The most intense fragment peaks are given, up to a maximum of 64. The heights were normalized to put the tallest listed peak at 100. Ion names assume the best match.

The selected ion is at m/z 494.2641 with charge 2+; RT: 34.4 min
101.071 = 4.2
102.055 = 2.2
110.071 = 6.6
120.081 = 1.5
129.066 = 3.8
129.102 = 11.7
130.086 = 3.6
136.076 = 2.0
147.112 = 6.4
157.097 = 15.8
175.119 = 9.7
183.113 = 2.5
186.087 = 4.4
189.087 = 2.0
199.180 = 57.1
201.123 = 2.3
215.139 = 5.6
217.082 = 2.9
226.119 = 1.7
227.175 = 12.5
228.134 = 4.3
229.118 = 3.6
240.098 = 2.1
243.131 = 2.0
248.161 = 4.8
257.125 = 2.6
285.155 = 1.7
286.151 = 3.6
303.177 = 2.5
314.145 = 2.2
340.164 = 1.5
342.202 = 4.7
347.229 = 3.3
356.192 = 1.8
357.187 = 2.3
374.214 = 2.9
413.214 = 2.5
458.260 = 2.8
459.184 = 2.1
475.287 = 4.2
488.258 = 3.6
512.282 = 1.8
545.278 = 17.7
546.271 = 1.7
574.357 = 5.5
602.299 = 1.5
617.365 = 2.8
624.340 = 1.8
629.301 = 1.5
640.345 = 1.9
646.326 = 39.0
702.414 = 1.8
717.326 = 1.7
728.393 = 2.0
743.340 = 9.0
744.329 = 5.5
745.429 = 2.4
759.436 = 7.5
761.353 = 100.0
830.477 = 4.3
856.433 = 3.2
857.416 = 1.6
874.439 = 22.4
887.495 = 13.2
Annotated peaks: 175.119: y1, 303.177: y2, 374.214: y3, 488.258: y4, 545.278: y5, 646.326: y6, 761.353: y7, 874.439: y8, 227.175: b2, 342.202: b3, 286.151: y2-NH3, 357.187: y3-NH3, 629.301: y6-NH3, 743.340: y7-H2O, 744.329: y7-NH3, 856.433: y8-H2O, 857.416: y8-NH3, 199.180: a2, 186.087: NA internal, 189.087: DT-CO internal, 201.123: LD-CO internal, 217.082: DT internal, 229.118: LD internal, 314.145: NAQ internal, 101.071: immonium Q
Peptide matches:
- LLDTGNAQR, probability 99%
PTMs: none; Calculated monoisotopic mass: 986.5145 Da; Explained intensity: 68%; Cleavages seen: 8 of 8; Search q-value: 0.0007; Order taken from the database: none

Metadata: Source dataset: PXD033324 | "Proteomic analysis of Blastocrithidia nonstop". Proteomic analysis of the trypanosomatid Blastocrithidia nonstop (strain p57), which uses an unusual genetic code, was carried out to confirm that in-frame stop codons are translated. there are no comparison groups. Experimental condition: organism: Blastocrithidia nonstop; strain: p57; material: cells; extract: tryptic peptides (FASP). The peptides come from proteins digested with trypsin. Acquired on LTQ Orbitrap Elite with HCD.